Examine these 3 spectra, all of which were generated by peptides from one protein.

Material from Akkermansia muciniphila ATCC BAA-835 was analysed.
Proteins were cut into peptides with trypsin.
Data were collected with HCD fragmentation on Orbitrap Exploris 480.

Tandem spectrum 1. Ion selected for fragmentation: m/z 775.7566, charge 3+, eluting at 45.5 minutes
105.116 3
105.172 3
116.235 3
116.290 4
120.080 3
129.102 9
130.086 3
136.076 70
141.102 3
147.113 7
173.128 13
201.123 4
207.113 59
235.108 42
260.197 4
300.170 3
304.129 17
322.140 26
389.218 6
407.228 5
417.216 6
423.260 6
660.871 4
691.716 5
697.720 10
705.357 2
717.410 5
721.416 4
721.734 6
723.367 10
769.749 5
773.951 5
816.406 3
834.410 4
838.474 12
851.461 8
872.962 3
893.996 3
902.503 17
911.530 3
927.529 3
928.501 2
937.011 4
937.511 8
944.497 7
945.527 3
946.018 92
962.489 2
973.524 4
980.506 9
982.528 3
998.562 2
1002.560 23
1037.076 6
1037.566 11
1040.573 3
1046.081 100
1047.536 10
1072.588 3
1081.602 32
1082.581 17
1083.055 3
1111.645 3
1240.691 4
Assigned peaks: y1 (147.113) | y2 (260.197) | y3 (423.260) | y6 (723.367) | y7 (851.461) | y8 (980.506) | y11 2+ (660.871) | y12 2+ (717.410) | y13 2+ (773.951) | y14 2+ (838.474) | y15 2+ (902.503) | y16 2+ (946.018) | y17 2+ (1002.560) | y18 2+ (1046.081) | y18 3+ (697.720) | y19 2+ (1081.602) | b2 (235.108) | b3 (322.140) | y1-H2O (129.102) | y1-NH3 (130.086) | y6-H2O (705.357) | y8-H2O (962.489) | y15-NH3 2+ (893.996) | y16-H2O 2+ (937.011) | y16-NH3 2+ (937.511) | y18-H2O 2+ (1037.076) | y18-NH3 2+ (1037.566) | y19-H2O 2+ (1072.588) | b3-H2O (304.129) | b4-H2O (417.216) | a2 (207.113) | precursor-H2O 3+ (769.749) | internal SI-CO (173.128) | internal SI (201.123) | immonium Y (136.076)
Plausible peptides:
1. YASISQEILRAIEKGNEYLK, probability 0.99

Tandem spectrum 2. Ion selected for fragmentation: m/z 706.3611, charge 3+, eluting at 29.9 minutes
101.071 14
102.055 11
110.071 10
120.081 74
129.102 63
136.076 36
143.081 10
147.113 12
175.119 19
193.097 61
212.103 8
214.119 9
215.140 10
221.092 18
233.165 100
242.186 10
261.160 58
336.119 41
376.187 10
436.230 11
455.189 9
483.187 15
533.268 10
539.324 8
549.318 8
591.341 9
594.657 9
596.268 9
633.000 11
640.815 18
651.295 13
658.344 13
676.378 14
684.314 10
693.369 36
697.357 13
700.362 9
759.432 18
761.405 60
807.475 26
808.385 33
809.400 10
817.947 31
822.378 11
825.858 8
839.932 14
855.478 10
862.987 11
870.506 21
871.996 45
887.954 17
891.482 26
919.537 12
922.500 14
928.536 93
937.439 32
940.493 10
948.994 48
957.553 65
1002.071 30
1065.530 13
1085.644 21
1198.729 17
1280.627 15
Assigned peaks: y1 (175.119) | y3 (436.230) | y4 (549.318) | y6 (693.369) | y8 (937.439) | y9 (1065.530) | y9 2+ (533.268) | y11 (1280.627) | y11 2+ (640.815) | y13 2+ (761.405) | y14 2+ (817.947) | y15 2+ (891.482) | y15 3+ (594.657) | y16 2+ (948.994) | y16 3+ (633.000) | b2 (221.092) | b3 (336.119) | b4 (483.187) | b5 (596.268) | a2 (193.097) | a4 (455.189) | precursor-H2O 3+ (700.362) | internal FI-CO (233.165) | internal LK (242.186) | internal FI (261.160) | internal DFI (376.187) | immonium Q (101.071) | immonium E (102.055) | immonium F (120.081) | immonium Y (136.076)
Plausible peptides:
1. GYDFILKSQKEDGSIFNR, probability 0.99

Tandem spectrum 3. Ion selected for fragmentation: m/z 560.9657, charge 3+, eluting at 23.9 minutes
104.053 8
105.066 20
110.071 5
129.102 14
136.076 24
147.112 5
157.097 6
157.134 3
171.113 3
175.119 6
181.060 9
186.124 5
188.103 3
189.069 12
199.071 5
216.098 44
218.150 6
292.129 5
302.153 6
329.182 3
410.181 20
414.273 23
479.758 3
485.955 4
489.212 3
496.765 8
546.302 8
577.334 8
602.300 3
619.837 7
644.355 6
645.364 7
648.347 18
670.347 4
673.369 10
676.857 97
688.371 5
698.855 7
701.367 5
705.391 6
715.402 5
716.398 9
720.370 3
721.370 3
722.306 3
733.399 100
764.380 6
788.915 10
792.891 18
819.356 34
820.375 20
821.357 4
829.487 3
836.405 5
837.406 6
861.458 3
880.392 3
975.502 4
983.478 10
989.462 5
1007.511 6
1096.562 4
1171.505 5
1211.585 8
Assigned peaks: y1 (175.119) | y7 (673.369) | y9 2+ (496.765) | y10 2+ (546.302) | y11 2+ (619.837) | y12 2+ (648.347) | y13 2+ (676.857) | y14 2+ (733.399) | b2 (216.098) | b3 (329.182) | y9-NH3 (975.502) | y15-NH3 2+ (788.915) | b2-NH3 (199.071) | a2 (188.103) | internal LG (171.113) | immonium Y (136.076)
Plausible peptides:
1. SQLGGFVYRPGVSSAR, probability 0.99
Probable second peptide in the scan: VGMGKDLYDQYPVAK (3+, m/z 561.95): y1 (147.112) | b2 (157.097) | y2 (218.150) | y4 (414.273) | y5 (577.334) | b7 (701.367) | y6 (705.391) | y8 (983.478) | y9 (1096.562)

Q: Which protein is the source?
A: Cycloartenol synthase-like protein (Amuc_0525, B2UNZ3).

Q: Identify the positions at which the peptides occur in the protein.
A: YASISQEILRAIEKGNEYLK (36-55), GYDFILKSQKEDGSIFNR (98-115), SQLGGFVYRPGVSSAR (235-250).

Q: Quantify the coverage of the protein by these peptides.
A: The covered part amounts to 54 of 392 residues (14%).